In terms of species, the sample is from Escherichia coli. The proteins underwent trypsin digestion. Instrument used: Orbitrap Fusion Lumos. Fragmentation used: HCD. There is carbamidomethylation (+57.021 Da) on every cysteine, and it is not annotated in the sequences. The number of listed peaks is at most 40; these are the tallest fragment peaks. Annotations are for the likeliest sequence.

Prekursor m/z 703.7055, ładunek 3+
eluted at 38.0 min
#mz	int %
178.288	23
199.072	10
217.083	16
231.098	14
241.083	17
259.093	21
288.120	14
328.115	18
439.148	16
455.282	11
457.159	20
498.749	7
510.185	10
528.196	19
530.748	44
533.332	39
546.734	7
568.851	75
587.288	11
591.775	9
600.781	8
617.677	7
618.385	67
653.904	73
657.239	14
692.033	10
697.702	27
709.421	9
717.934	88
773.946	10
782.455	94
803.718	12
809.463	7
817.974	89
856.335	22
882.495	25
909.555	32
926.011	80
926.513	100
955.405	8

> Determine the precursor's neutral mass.
The expression (m/z − 1.00728) × 3 evaluates to 2108.095 Da.

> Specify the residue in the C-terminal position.
R, arginine.

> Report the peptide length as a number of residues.
It contains 19 residues.

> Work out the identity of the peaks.
909.555 → y(8)
455.282 → y(8)++
533.332 → y(9)++ +R
568.851 → y(10)++ +A
618.385 → y(11)++ +V
653.904 → y(12)++ +A
717.934 → y(13)++ +Q
782.455 → y(14)++ +E
817.974 → y(15)++ +A
882.495 → y(16)++ +E
926.011 → y(17)++ +S
617.677 → y(17)+++
259.093 → b(2) +EE
600.781 → b(11)++
709.421 → y(13)-NH3++
773.946 → y(14)-NH3++
809.463 → y(15)-NH3++
241.083 → b(2)-H2O
328.115 → b(3)-H2O
457.159 → b(4)-H2O
528.196 → b(5)-H2O
657.239 → b(6)-H2O
856.335 → b(8)-H2O
955.405 → b(9)-H2O
591.775 → b(11)-H2O++
231.098 → a(2)
697.702 → precursor-H2O+++
199.072 → int. ES-H2O
217.083 → int. ES
288.120 → int. SEA
926.513 → y(17)++ iso1

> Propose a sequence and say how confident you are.
EESEAEQAVARPQVTVIPR (99%)